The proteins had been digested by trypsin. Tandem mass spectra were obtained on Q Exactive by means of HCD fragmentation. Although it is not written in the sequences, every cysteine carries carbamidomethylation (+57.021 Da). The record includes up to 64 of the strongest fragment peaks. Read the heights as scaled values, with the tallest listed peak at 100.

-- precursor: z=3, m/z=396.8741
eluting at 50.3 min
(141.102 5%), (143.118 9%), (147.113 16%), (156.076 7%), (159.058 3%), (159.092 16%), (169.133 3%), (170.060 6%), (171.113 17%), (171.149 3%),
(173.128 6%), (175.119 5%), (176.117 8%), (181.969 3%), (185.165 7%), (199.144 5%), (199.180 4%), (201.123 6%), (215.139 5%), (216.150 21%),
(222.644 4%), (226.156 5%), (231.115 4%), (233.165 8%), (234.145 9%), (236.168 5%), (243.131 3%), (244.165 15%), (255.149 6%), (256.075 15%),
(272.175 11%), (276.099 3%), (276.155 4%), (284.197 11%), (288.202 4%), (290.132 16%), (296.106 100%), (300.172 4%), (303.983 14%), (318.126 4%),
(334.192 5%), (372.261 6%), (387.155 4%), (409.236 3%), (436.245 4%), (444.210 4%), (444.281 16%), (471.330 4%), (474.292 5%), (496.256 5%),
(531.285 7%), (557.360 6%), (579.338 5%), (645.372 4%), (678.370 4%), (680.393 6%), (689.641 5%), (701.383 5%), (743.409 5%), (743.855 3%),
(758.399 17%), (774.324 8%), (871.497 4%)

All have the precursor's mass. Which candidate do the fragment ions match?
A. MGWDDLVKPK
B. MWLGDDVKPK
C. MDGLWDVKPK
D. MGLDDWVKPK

B, sequence MWLGDDVKPK. Matched b and y ions by option: 5 for A, 10 for B, 5 for C and 5 for D.

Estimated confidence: very high, 99%
Identified fragments:
147.113: y1
159.092: imm. W
226.156: y2-H2O
236.168: y4 2+
244.165: y2
290.132: a2
318.126: b2
372.261: y3
436.245: y8 2+
471.330: y4
701.383: y6
758.399: y7
871.497: y8